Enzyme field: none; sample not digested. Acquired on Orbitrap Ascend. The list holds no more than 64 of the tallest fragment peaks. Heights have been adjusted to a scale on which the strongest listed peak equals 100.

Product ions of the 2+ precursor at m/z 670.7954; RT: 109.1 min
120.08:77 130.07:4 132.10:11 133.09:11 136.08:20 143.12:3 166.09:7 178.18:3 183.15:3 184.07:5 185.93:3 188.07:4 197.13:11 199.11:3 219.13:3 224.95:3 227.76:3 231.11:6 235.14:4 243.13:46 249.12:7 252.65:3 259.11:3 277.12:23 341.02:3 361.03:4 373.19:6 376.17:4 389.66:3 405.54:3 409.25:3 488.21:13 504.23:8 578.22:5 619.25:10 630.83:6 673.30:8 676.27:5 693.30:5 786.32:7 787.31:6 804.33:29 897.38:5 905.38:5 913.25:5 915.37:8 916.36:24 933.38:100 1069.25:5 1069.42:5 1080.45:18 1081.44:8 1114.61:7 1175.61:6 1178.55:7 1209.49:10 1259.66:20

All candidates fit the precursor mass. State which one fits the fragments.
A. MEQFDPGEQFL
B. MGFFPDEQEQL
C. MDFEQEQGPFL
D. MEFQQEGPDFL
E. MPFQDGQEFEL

E (MPFQDGQEFEL).

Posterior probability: 98%
Assignments:
imm. F: 120.08
y1: 132.10
y2-H2O: 243.13
int. EF-CO: 249.12
int. EF-H2O: 259.11
int. EF: 277.12
int. PFQ: 373.19
b3: 376.17
int. PFQD: 488.21
b4: 504.23
b5: 619.25
int. PFQDGQ: 673.30
b6: 676.27
b7-H2O: 786.32
b7-NH3: 787.31
b7: 804.33
a8: 905.38
b8-H2O: 915.37
b8-NH3: 916.36
b8: 933.38
b9: 1080.45
b10: 1209.49